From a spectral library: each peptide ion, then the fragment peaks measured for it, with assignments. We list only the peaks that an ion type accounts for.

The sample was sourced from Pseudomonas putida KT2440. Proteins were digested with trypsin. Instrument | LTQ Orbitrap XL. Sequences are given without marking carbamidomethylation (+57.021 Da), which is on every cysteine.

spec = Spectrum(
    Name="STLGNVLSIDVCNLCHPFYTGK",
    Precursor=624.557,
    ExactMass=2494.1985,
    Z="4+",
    peakList=[(173.128, 81.8, "int LS-CO"), (187.107, 19.5, "y2-NH3"), (189.086, 7.0, "b2"), (201.123, 34.4, "int LS"), (204.134, 17.8, "y2"), (285.157, 15.5, "int LGN"), (305.181, 32.4, "y3"), (316.150, 38.5, "int SID"), (468.247, 15.0, "y4"), (555.274, 24.6, "b6-NH3"), (572.299, 44.2, "b6"), (698.812, 47.1, "y11(2+)"), (712.367, 100.0, "y6"), (748.343, 24.5, "y12(2+)"), (805.853, 66.5, "y13(2+)"), (849.423, 7.7, "y7"), (905.917, 30.7, "y15(2+)"), (1009.447, 26.3, "y8")]
)
Confidence: 0.99